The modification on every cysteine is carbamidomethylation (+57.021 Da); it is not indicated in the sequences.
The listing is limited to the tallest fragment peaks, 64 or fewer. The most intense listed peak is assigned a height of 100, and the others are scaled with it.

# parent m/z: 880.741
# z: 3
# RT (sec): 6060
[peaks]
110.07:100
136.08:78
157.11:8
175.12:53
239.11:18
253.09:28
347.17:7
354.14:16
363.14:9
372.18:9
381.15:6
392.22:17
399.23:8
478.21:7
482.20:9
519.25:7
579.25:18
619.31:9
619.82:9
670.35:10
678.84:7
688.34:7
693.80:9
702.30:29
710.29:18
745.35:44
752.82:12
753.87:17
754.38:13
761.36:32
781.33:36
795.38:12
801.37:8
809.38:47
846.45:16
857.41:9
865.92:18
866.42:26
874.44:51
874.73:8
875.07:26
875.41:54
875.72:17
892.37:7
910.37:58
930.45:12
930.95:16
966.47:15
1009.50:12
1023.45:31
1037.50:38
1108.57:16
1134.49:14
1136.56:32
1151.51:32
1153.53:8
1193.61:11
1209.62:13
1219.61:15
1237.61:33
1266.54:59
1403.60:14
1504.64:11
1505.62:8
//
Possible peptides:
- RLETTCIYVTHDQIEAMTMGDR	very strong
Modifications: only the fixed ones | Matched intensity: 84% | Backbone bonds with an ion: 15 of 21 | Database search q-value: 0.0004 | Observed mass: 2639.201 Da | Order taken from the database: R1-E3, T4-C6, T18-M19, G20-D21
Annotated peaks:
m/z 110.07: Imm-H
m/z 136.08: Imm-Y
m/z 157.11: y1-18
m/z 175.12: y1
m/z 239.11: int. TH
m/z 253.09: int. HD
m/z 347.17: y3
m/z 354.14: int. THD
m/z 372.18: b6-18(2+)
m/z 381.15: int. HDQ
m/z 399.23: b3
m/z 482.20: int. THDQ
m/z 519.25: b8(2+)
m/z 579.25: y5
m/z 619.31: b10(2+)
m/z 619.82: b10(2+) 13C
m/z 678.84: b11-18(2+)
m/z 693.80: y12-17(2+)
m/z 702.30: y12(2+)
m/z 710.29: y6
m/z 745.35: b12(2+)
m/z 752.82: y13(2+)
m/z 761.36: b6
m/z 781.33: y7
m/z 809.38: b13(2+)
m/z 857.41: b7-17
m/z 865.92: b14(2+)
m/z 866.42: b14(2+) 13C
m/z 874.44: b7
m/z 874.73: parent-18(3+)
m/z 875.07: parent-17(3+)
m/z 892.37: y8-18
m/z 910.37: y8
m/z 930.45: b15(2+)
m/z 930.95: b15(2+) 13C
m/z 1009.50: a8
m/z 1023.45: y9
m/z 1037.50: b8
m/z 1108.57: a9
m/z 1134.49: y10-17
m/z 1136.56: b9
m/z 1151.51: y10
m/z 1209.62: a10
m/z 1219.61: b10-18
m/z 1237.61: b10
m/z 1266.54: y11
m/z 1403.60: y12
m/z 1504.64: y13

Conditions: The peptides come from proteins digested with trypsin. Instrument: Q Exactive (fragmentation by HCD).